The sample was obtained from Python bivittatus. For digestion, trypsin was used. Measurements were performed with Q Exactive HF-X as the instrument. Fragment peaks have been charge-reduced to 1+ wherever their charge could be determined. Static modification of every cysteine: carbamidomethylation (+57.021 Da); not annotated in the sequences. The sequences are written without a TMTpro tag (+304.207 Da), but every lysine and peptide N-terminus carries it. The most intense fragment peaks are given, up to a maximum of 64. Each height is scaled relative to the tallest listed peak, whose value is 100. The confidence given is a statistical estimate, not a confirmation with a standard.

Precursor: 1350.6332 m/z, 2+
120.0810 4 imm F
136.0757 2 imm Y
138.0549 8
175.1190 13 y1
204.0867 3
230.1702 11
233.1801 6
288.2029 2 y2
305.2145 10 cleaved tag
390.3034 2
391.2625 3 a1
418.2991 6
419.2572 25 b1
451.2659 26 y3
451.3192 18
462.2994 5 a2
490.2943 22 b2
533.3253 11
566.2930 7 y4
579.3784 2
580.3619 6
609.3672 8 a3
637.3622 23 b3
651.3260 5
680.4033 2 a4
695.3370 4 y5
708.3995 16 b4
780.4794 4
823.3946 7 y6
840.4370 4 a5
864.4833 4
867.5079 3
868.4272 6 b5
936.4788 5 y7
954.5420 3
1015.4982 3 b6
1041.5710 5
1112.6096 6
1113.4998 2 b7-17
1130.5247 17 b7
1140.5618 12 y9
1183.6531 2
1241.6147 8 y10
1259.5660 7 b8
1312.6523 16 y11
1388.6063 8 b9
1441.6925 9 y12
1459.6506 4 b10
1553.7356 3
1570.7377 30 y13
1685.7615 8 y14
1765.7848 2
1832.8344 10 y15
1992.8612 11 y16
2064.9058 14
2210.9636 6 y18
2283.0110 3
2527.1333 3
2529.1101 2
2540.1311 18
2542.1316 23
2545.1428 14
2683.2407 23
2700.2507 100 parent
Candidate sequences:
- NAFACFDEEATGFIQEDYLR 99%
Mods: only the fixed ones; Chemical formula: C114[13C]7H175N27[15N]2O39S; Calculated monoisotopic mass: 2699.2498 Da; Mass error: +0.7 ppm; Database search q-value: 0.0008; Protein match: Myosin regulatory light chain 2, smooth muscle minor isoform (LOC103060959, A0A9F2QWT4); Protein positions: 105-124; Taxon: Python bivittatus